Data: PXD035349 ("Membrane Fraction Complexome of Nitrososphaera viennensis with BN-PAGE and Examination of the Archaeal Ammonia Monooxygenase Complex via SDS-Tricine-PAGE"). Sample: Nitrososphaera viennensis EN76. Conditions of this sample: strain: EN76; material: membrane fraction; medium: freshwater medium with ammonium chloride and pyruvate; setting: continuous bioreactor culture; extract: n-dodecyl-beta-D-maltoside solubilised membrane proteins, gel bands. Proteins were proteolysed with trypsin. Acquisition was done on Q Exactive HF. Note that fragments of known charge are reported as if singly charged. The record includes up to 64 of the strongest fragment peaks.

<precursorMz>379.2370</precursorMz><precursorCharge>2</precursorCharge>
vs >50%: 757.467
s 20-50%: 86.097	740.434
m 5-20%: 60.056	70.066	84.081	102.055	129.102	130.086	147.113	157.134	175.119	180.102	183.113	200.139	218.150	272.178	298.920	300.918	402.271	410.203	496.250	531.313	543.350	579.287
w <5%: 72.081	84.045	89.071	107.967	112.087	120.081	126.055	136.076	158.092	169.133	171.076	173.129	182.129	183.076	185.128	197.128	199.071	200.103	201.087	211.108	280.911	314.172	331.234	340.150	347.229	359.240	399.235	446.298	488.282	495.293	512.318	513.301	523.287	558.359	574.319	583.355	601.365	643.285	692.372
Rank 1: KAAQLAR - 0.95
Modified residues: none
Molecular formula: C32H60N12O9
Calculated monoisotopic mass: 756.4606 Da
Intensity explained: 42%
Bond coverage: 4 of 6
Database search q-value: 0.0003
Residues whose order the peaks leave open: K1-A2, A3-Q4
Fragment matches: y1+ 175.119; y3+ 359.240; b2+ 200.139; b4+ 399.235; b5+ 512.318; b6+ 583.355; y1-NH3+ 158.092; b2-H2O+ 182.129; b2-NH3+ 183.113; b5-NH3+ 495.293; prec+ 757.467; Q-NH3 immonium 84.045; K-NH3 immonium 84.081; L/I immonium 86.097; R-NH3 immonium 112.087